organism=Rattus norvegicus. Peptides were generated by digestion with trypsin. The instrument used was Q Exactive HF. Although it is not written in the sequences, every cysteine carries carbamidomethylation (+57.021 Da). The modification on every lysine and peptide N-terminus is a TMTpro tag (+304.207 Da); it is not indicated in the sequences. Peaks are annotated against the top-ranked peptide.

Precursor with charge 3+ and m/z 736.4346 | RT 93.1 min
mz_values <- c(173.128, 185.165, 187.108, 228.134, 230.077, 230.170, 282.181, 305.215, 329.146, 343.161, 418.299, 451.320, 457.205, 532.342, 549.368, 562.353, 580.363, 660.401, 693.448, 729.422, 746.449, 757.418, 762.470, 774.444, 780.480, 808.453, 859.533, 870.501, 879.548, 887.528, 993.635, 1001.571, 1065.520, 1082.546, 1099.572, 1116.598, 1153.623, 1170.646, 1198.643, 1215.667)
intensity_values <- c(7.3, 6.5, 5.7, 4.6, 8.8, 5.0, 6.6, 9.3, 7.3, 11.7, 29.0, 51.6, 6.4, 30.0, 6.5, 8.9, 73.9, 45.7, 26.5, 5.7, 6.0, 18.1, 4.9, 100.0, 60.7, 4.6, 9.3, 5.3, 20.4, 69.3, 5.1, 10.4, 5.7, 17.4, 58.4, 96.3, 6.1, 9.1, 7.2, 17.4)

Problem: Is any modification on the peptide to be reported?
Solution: No reportable modification.

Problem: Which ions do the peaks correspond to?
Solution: 451.320 y1 +K | 580.363 y2 +E | 693.448 y3 +L | 780.480 y4 +S | 879.548 y5 +V | 418.299 b1 +L | 532.342 b2 +N | 660.401 b3 +Q | 774.444 b4 +N | 887.528 b5 +L | 1001.571 b6 +N | 1116.598 b7 +D | 1215.667 b8 +V | 562.353 y2-H2O | 762.470 y4-H2O | 757.418 b4-NH3 | 870.501 b5-NH3 | 1099.572 b7-NH3 | 1198.643 b8-NH3 | 746.449 a4 | 859.533 a5 | 187.108 internal-VS | 228.134 internal-NL | 230.077 internal-ND | 329.146 internal-NDV | 343.161 internal-LND | 457.205 internal-NLND | 305.215 cleaved tag

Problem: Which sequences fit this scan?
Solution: LNQNLNDVLVSLEK - 0.99